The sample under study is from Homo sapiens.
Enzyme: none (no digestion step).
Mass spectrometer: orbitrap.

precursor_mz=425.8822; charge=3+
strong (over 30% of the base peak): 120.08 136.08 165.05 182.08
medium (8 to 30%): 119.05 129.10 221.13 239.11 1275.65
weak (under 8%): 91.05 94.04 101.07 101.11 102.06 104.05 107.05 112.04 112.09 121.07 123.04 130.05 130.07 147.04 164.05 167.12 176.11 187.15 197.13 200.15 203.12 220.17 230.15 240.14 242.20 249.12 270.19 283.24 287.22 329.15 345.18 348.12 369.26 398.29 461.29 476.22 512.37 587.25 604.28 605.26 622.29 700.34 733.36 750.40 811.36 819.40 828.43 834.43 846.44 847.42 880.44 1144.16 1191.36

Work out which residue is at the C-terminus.
The residue is tyrosine (Y).

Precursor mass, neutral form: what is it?
1274.625 Da, which is the difference m/z − 1.00728 multiplied by 3.

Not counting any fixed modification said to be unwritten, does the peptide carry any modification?
No, there is none to report.

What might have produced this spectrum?
KTDMEKLTFY, 0.99

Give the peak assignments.
y_1 182.08, y_2 329.15, b_2 230.15, b_3 345.18, b_4 476.22, b_5 605.26, b_6 733.36, b_7 846.44, b_5-H2O 587.25, b_7-H2O 828.43, a_1 101.11, int TF-CO 221.13, int TF 249.12, int TDM 348.12, imm(E) 102.06, imm(M) 104.05, imm(F) 120.08, imm(Y) 136.08